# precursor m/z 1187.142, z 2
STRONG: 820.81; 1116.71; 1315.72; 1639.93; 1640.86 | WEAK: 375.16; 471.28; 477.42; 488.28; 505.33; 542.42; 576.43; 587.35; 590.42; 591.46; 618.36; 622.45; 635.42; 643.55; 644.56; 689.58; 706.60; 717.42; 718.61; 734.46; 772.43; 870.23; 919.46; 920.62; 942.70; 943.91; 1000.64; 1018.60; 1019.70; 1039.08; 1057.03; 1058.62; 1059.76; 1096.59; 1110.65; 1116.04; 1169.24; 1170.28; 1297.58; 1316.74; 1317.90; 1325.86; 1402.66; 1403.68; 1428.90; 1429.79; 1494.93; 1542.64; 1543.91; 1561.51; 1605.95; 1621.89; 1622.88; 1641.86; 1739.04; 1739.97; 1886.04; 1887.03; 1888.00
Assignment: NFLLFVPNIPAEVFEGRDPAK
Posterior probability: 99%
Other possibilities: none found
Elemental formula: C112H169N27O30 | Monoisotopic mass: 2372.2529 Da | Bond coverage: 10 of 20 | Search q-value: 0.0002 | Observed mass: 2372.269 Da
Annotated peaks:
375.16 b3
471.28 b4-NH3
488.28 b4
618.36 b5-NH3
635.42 b5
643.55 y6
644.56 y6+i
717.42 b6-NH3
718.61 b6-NH3+i
734.46 b6
772.43 y7
820.81 y15^2
870.23 y16^2
919.46 y8
920.62 y8+i
943.91 y17^2
1018.60 y9
1019.70 y9+i
1058.62 b9
1315.72 y12
1316.74 y12+i
1428.90 y13
1429.79 y13+i
1621.89 y15-H2O
1622.88 y15-NH3
1639.93 y15
1640.86 y15+i
1739.04 y16
1739.97 y16+i
1886.04 y17
1887.03 y17+i

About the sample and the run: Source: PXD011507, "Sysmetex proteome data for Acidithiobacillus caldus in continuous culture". Sample origin: Acidithiobacillus caldus. Experimental condition: strain: DSM 8584; genome: GCF_000175575.2; setting: axenic continuous culture, 38 °C; medium: Mackintosh basal salt medium with 5 mM potassium tetrathionate, pH 2.0. The proteins had been digested by trypsin. The spectra come from LTQ Orbitrap Elite, and fragmentation was by CID. Fragments were measured at unit resolution, so match them within 0.5 m/z.